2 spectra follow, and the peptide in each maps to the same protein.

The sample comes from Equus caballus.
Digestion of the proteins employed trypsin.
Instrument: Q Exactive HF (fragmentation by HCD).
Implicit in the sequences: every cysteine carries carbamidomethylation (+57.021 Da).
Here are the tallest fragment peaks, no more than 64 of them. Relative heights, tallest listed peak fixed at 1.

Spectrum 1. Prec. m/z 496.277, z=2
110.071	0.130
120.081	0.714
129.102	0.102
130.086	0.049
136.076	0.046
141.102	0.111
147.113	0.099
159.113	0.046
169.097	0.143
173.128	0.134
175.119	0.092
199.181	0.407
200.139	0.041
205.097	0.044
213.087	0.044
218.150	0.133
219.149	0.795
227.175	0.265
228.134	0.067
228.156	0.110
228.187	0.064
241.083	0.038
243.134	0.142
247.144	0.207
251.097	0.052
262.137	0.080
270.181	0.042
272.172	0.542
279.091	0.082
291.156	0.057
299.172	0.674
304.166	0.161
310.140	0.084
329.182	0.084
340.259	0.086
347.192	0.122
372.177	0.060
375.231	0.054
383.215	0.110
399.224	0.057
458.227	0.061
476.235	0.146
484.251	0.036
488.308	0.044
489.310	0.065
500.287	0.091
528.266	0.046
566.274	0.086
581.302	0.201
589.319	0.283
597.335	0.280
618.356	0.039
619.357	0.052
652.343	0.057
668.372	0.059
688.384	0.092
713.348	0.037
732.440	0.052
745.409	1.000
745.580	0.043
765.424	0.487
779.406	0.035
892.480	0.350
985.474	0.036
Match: VFGVLEEAK, 0.99
Interpreted peaks: y1 147.113, y2 218.150, y3 347.192, y4 476.235, y5 589.319, y6 688.384, y7 745.409, y8 892.480, b2 247.144, b3 304.166, y1-H2O 129.102, y1-NH3 130.086, y2-H2O 200.139, y3-H2O 329.182, y4-H2O 458.227, a2 219.149, internal FG 205.097, internal LE 243.134, internal GVL 270.181, internal LEE 372.177, internal GVLE 399.224, imm(F) 120.081
Likely interfering peptide: LILAPPDPR/2 at m/z 496.30, with y1 175.119, b2 227.175, y2 272.172, b3 340.259, y4 484.251, y5 581.302, y6 652.343, y7 765.424

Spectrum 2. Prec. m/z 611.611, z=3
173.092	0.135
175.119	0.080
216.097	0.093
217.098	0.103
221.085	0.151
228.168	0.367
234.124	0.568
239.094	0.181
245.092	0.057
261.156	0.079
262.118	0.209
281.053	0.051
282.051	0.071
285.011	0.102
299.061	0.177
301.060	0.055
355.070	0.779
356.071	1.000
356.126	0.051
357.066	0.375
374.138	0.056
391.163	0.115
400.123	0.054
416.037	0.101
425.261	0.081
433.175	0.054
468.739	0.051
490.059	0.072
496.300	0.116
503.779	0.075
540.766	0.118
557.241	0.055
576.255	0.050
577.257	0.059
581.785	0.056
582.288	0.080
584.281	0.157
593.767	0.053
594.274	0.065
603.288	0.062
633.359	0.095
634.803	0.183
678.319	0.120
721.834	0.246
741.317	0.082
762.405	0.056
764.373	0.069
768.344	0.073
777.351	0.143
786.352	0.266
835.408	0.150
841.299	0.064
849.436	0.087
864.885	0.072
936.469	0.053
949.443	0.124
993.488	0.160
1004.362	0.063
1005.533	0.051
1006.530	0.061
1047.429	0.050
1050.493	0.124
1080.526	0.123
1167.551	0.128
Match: NFESSTSSGSSEHAHIR, 0.99
Interpreted peaks: y1 175.119, y3 425.261, y4 496.300, y5 633.359, y6 762.405, y7 849.436, y8 936.469, y8++ 468.739, y9 993.488, y10 1080.526, y10++ 540.766, y11 1167.551, y11++ 584.281, y12++ 634.803, y13++ 678.319, y14++ 721.834, y15++ 786.352, b2 262.118, b3 391.163, y15-H2O++ 777.351, b2-NH3 245.092, b3-NH3 374.138, a2 234.124

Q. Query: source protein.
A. ATP binding cassette subfamily A member 14 (ABCA14, F6UX18).